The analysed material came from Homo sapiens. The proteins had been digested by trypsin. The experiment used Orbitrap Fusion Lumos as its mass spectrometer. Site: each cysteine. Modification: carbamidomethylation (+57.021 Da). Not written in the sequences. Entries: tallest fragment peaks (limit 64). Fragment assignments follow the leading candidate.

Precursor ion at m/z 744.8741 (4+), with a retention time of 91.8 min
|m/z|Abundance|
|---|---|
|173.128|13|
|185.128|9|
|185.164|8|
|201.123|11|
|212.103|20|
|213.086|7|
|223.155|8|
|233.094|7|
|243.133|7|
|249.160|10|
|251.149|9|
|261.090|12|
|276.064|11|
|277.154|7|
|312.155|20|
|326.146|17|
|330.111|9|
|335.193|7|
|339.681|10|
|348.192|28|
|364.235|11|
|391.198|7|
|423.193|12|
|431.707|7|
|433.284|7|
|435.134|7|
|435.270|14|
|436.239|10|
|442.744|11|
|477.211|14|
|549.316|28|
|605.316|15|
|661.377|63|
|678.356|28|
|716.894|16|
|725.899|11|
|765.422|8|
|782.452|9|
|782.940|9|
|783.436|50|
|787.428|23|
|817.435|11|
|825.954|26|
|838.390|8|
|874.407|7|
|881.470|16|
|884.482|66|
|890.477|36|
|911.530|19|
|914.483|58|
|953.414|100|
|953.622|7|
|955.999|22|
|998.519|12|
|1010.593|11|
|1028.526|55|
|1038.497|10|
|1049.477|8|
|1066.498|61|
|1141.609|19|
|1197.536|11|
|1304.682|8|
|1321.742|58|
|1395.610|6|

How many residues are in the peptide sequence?
Number of residues: 26.

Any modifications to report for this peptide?
No, there is none to report.

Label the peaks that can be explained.
- 173.128: internal SI-CO
- 201.123: internal SI
- 213.086: internal PD
- 223.155: a2
- 233.094: internal ME-CO
- 243.133: internal IE
- 251.149: b2
- 261.090: internal ME
- 276.064: internal CD
- 312.155: internal PDV
- 335.193: y3
- 339.681: b6++
- 364.235: b3
- 435.270: b4
- 436.239: y4
- 477.211: b8++
- 549.316: b5
- 661.377: y12++
- 678.356: b6
- 716.894: y13-H2O++
- 725.899: y13++
- 765.422: y7-H2O
- 783.436: y7
- 817.435: y15-NH3++
- 825.954: y15++
- 838.390: b7
- 881.470: y16-H2O++
- 890.477: y16++
- 911.530: y8
- 953.414: b8
- 955.999: y17++
- 1010.593: y9
- 1038.497: a9
- 1049.477: b9-NH3
- 1066.498: b9
- 1197.536: b10
- 1321.742: y12
- 1395.610: b12-H2O

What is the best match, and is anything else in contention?
HILANECDLMESIEPDVVKPHLTSTK [99%]
Apparently also in the isolation window: LAYINPDLALEEK, charge 2, m/z 744.90; its peaks: b2 185.128, b3 348.192, y8 914.483, y9 1028.526, y10 1141.609